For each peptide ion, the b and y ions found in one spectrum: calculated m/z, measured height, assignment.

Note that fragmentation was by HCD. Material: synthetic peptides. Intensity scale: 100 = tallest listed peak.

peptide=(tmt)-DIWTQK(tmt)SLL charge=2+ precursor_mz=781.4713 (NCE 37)
345.1971 100 = b1; 458.2812 48 = b2; 615.8660 30 = b6^2; 644.3605 28 = b3; 659.3820 37 = b7^2
689.4759 18 = y4; 715.9240 22 = b8^2; 745.4082 14 = b4; 817.5345 13 = y5; 873.4668 12 = b5
918.5822 20 = y6; 1104.6615 17 = y7; 1217.7455 8 = y8

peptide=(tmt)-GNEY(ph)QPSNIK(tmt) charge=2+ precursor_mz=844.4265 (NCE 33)
287.1917 17 = b1; 376.2757 98 = y1; 401.2346 24 = b2; 489.3598 28 = y2; 530.2772 33 = b3
603.4027 20 = y3; 690.4348 8 = y4; 773.3068 24 = b4; 787.4875 100 = y5; 901.3654 68 = b5
915.5461 11 = y6; 1085.4502 6 = b7; 1158.5758 11 = y7; 1199.4932 14 = b8; 1287.6184 3 = y8
1312.5773 22 = b9; 1401.6613 5 = y9

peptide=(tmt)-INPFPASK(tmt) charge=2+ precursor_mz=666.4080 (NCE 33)
316.2025 5 = y4^2; 343.2543 72 = b1; 376.2757 13 = y1; 389.7367 2 = y5^2; 438.2631 1 = y6^2
457.2972 83 = b2; 463.3078 14 = y2; 495.2845 4 = y7^2; 534.3448 6 = y3; 554.3500 9 = b3
631.3976 100 = y4; 701.4184 33 = b4; 778.4661 11 = y5; 869.5082 3 = b6; 875.5188 51 = y6
956.5403 3 = b7; 989.5618 30 = y7

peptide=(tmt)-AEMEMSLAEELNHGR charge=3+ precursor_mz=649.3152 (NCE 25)
175.1190 6 = y1; 232.1404 22 = y2; 242.1248 4 = y4^2; 298.6668 10 = y5^2; 301.2073 3 = b1
363.1881 13 = y6^2; 369.1993 24 = y3; 427.7094 25 = y7^2; 430.2499 5 = b2; 463.2279 48 = y8^2
483.2422 51 = y4; 519.7700 27 = y9^2; 561.2904 15 = b3; 563.2860 22 = y10^2; 596.3263 51 = y5
628.8062 11 = y11^2; 690.3330 73 = b4; 725.3689 58 = y6; 821.3735 38 = b5; 854.4115 100 = y7
857.9025 12 = b13^2; 886.4133 6 = b14^2; 908.4055 91 = b6; 925.4486 96 = y8; 1021.4896 34 = b7
1038.5327 13 = y9; 1092.5267 22 = b8; 1125.5647 12 = y10; 1221.5693 6 = b9; 1350.6118 4 = b10
1577.7389 4 = b12